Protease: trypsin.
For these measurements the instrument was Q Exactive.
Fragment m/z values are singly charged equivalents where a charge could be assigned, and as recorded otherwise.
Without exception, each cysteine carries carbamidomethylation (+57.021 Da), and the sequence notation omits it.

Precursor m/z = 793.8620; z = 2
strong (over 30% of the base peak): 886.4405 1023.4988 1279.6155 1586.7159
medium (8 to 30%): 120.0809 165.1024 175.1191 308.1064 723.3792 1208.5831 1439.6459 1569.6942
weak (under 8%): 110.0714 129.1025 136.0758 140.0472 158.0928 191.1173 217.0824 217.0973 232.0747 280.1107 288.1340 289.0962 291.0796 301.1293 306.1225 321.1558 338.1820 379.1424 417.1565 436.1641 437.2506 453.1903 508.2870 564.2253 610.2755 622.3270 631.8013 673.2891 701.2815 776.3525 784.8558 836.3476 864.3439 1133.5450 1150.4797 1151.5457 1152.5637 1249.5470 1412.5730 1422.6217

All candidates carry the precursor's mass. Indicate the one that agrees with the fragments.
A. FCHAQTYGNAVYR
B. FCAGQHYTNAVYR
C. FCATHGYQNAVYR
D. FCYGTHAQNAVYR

The peptide is FCAGQHYTNAVYR (B). The b and y ions that match come to 10 for A, 19 for B, 12 for C and 10 for D.

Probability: 0.99
Matched peaks: 175.1191 [y1 +R] | 338.1820 [y2 +Y] | 437.2506 [y3 +V] | 508.2870 [y4 +A] | 622.3270 [y5 +N] | 723.3792 [y6 +T] | 886.4405 [y7 +Y] | 1023.4988 [y8 +H] | 1208.5831 [y10 +GQ] | 1279.6155 [y11 +A] | 1439.6459 [y12 +C] | 308.1064 [b2 +FC] | 379.1424 [b3 +A] | 436.1641 [b4 +G] | 564.2253 [b5 +Q] | 701.2815 [b6 +H] | 864.3439 [b7 +Y] | 1150.4797 [b10 +TNA] | 1249.5470 [b11 +V] | 158.0928 [y1-NH3] | 321.1558 [y2-NH3] | 1133.5450 [y9-H2O] | 631.8013 [y11-NH3^2] | 1422.6217 [y12-NH3] | 280.1107 [a2] | 673.2891 [a6] | 836.3476 [a7] | 784.8558 [p-H2O^2] | 1586.7159 [p] | 232.0747 [internal CA] | 289.0962 [internal CAG] | 301.1293 [internal HY] | 417.1565 [internal CAGQ] | 110.0714 [imm H] | 120.0809 [imm F] | 136.0758 [imm Y]